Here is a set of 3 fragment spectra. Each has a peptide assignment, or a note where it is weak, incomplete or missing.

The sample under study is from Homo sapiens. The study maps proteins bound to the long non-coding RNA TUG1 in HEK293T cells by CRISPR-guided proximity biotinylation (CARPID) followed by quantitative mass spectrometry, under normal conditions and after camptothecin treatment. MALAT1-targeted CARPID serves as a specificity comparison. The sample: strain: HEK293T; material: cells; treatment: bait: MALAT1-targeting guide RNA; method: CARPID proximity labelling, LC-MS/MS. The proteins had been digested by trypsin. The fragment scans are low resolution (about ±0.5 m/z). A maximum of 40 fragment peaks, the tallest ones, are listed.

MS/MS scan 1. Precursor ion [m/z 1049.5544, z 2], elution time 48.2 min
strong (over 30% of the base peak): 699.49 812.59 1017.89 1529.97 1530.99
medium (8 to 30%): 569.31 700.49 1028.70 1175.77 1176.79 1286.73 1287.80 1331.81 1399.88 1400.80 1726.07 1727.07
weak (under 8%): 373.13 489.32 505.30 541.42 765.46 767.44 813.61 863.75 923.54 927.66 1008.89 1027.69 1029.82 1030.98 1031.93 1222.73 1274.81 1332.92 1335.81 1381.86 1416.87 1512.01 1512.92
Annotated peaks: 373.13: b4 | 489.32: y4 | 541.42: a6 | 569.31: b6 | 699.49: y6 | 700.49: y6 13C | 765.46: y14²⁺ | 767.44: b8 | 812.59: y7 | 813.61: y7 13C | 863.75: y16²⁺ | 923.54: b10 | 927.66: y8 | 1028.70: y9 | 1029.82: y9 13C | 1175.77: y10 | 1176.79: y10 13C | 1274.81: y11 | 1286.73: b13 | 1287.80: b13 13C | 1331.81: y12 | 1332.92: y12 13C | 1381.86: b14-H2O | 1399.88: b14 | 1400.80: b14 13C | 1512.01: y14-H2O | 1529.97: y14 | 1530.99: y14 13C | 1726.07: y16 | 1727.07: y16 13C
Match: PGM(ox)APVPTGVFTDIPISNIR
How sure: fair
Other contenders: P(ox)GMAPVPTGVFTDIPISNIR - speculative
Taxon: Homo sapiens
Precursor neutral mass: 2097.094 Da

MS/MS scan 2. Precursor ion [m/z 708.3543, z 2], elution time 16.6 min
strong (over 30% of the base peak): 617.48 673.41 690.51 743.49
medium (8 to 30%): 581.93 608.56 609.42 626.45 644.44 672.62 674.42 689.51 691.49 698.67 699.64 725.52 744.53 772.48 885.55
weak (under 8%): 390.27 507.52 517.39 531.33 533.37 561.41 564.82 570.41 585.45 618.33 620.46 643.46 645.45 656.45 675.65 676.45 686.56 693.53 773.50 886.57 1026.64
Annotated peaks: 390.27: y3 | 507.52: y9²⁺ | 531.33: b5 | 564.82: y10²⁺ | 626.45: b6-H2O or b12-H2O²⁺ | 644.44: b6 | 645.45: b6 13C | 656.45: y6-NH3 | 673.41: y6 | 674.42: y6 13C | 699.64: precursor-H2O²⁺ | 725.52: b7-H2O | 743.49: b7 | 744.53: b7 13C | 772.48: y7 | 773.50: y7 13C | 885.55: y8 | 886.57: y8 13C | 1026.64: b10
Match: ASEDKLVPADNEK
How sure: firm
Elemental formula: C59H98N16O24
Taxon: Homo sapiens
Precursor neutral mass: 1414.694 Da

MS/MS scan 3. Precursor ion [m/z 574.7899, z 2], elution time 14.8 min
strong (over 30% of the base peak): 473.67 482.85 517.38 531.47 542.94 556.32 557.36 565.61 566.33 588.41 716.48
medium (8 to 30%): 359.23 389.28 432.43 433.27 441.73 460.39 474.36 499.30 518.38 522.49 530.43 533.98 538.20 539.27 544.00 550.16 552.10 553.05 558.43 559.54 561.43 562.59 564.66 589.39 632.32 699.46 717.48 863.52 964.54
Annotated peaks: 359.23: y3 | 432.43: y8²⁺ | 433.27: b4 | 460.39: y4 | 482.85: y9²⁺ | 517.38: y5 | 518.38: y5 13C | 531.47: y10²⁺ | 561.43: b5 | 565.61: precursor-H2O²⁺ | 588.41: y6 | 589.39: y6 13C | 632.32: b6 | 699.46: y7-NH3 | 716.48: y7 | 717.48: y7 13C | 863.52: y8 | 964.54: y9
Match: SPTM(ox)QAGTIAR
How sure: firm
Elemental formula: C46H81N15O17S
Taxon: Homo sapiens
Precursor neutral mass: 1147.565 Da